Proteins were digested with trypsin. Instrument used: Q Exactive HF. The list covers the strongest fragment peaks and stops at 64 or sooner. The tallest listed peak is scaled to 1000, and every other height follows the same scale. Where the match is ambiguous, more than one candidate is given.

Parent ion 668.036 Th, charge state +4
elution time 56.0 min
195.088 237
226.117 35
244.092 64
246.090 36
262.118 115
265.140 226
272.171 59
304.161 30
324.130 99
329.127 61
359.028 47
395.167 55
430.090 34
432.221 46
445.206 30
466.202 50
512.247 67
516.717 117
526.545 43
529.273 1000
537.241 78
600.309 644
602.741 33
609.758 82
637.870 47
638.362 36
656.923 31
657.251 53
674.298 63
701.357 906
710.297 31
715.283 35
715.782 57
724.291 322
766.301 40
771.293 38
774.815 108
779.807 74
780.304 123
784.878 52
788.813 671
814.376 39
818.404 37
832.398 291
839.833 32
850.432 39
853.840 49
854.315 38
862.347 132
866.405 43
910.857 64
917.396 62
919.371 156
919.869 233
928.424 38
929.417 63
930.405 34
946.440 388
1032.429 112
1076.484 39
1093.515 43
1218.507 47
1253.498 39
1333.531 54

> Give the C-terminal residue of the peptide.
R, arginine.

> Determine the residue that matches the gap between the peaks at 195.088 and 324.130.
For a gap of 129.042, the match is glutamate (E), with residue mass 129.043.

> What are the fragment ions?
304.161 is y2+, 432.221 is y3+, 529.273 is y4+, 265.140 is y4++, 600.309 is y5+, 701.357 is y6+, 832.398 is y7+, 946.440 is y8+, 1093.515 is y9+, 195.088 is b2+, 324.130 is b3+, 395.167 is b4+, 466.202 is b5+, 537.241 is b6+, 674.298 is b7+, 917.396 is b9+, 1032.429 is b10+, 516.717 is b10++, 1218.507 is b11+, 609.758 is b11++, 1333.531 is b12+, 724.291 is b13++, 788.813 is b14++, 862.347 is b15++, 919.371 is b16++, 656.923 is b17+++, 512.247 is y4-NH3+, 928.424 is y8-H2O+, 929.417 is y8-NH3+, 1076.484 is y9-NH3+, 715.283 is b13-H2O++, 715.782 is b13-NH3++, 779.807 is b14-H2O++, 780.304 is b14-NH3++, 853.840 is b15-NH3++, 910.857 is b16-NH3++, 226.117 is internal-PQ, 244.092 is internal-NE, 246.090 is internal-NM, 262.118 is internal-FN, 919.869 is b16++ M+1

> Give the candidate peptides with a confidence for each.
GHEAAAHGWDWDNEFNMTAPQER, 99%